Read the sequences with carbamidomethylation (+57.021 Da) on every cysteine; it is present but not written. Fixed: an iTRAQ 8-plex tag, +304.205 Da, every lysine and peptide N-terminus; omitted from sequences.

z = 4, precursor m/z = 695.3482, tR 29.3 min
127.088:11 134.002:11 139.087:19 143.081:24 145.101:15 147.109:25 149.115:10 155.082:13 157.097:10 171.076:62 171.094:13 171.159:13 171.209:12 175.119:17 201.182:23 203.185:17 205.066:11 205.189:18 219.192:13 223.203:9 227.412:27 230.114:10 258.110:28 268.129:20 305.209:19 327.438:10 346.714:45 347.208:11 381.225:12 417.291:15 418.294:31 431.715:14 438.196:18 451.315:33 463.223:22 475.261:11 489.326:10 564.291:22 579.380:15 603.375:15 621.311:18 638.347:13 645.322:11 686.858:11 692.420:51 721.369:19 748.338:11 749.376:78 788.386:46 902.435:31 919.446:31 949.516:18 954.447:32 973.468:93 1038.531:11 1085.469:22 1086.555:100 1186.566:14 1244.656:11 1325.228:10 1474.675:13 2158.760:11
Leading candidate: GSDGQP(+15.99)GPP(+15.99)GPP(+15.99)GTAGFP(+15.99)GSP(+15.99)GAK
Conf.: outside chance, 35%
Other contenders: anything else, favoured, 65%
Neutral mass: 2777.364 Da
Annotated peaks:
mz,ion
451.315,y1
579.380,y3
692.420,y4
346.714,y4^2
949.516,y7
475.261,y7^2
564.291,b3
621.311,b4
749.376,b5
919.446,b7
1186.566,b10
381.225,y5-H2O^2
788.386,y14-NH3^2
721.369,a5
230.114,int GTA
268.129,int P(+15.99)GP
438.196,int P(+15.99)GPP(+15.99)G
305.209,intact tag

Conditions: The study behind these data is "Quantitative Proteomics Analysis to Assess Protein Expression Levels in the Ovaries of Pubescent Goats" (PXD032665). The sample under study is from Capra hircus. Recorded for this sample: strain: Anhui white goat; material: ovary; itraq mix: prepubertal and pubertal ovaries. The digesting enzyme was trypsin. MS used: Q Exactive HF.